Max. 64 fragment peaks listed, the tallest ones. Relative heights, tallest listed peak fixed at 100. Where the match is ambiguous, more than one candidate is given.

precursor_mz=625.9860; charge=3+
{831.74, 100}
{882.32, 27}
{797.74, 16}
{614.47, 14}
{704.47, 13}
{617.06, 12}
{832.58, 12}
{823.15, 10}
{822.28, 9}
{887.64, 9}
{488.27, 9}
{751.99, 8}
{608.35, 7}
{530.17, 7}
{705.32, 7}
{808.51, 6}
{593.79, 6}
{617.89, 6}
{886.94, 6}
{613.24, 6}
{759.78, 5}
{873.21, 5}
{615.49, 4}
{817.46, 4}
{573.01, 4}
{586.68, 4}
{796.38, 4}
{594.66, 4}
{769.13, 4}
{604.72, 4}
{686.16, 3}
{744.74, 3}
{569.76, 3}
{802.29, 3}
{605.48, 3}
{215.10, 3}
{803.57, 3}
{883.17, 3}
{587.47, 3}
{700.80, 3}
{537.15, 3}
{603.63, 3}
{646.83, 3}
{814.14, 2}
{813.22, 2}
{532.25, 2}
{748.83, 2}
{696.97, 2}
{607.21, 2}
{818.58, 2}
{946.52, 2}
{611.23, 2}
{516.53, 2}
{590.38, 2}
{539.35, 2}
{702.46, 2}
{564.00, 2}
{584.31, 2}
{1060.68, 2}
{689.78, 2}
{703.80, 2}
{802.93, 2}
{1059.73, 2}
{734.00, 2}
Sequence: ITGSFTHSDILNNIESK, 99%
Theoretical neutral mass: 1874.9374 Da
Precursor error: -0.7 ppm
Matched intensity: 44%
Marked peaks:
b2	215.10
b5-H2O	488.27
y5	590.38
y6	704.47
y6 13C	705.32
y7	817.46
y7 13C	818.58
b15²⁺	822.28
y15²⁺	831.74
y16²⁺	882.32
b9	946.52
b10	1059.73

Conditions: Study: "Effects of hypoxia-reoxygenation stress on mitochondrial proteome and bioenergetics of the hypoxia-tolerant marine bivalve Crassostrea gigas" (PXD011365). Species of origin: Magallana gigas. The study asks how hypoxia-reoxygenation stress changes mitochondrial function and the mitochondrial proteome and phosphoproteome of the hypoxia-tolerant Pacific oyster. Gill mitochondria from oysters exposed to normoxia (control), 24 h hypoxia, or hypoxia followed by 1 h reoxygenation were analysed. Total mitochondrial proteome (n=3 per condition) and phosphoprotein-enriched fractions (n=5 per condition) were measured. Sample conditions: material: gill mitochondria. Cleaved with trypsin. Fragmentation was done with CID. Low-resolution MS/MS; allow 0.5 m/z on fragment masses.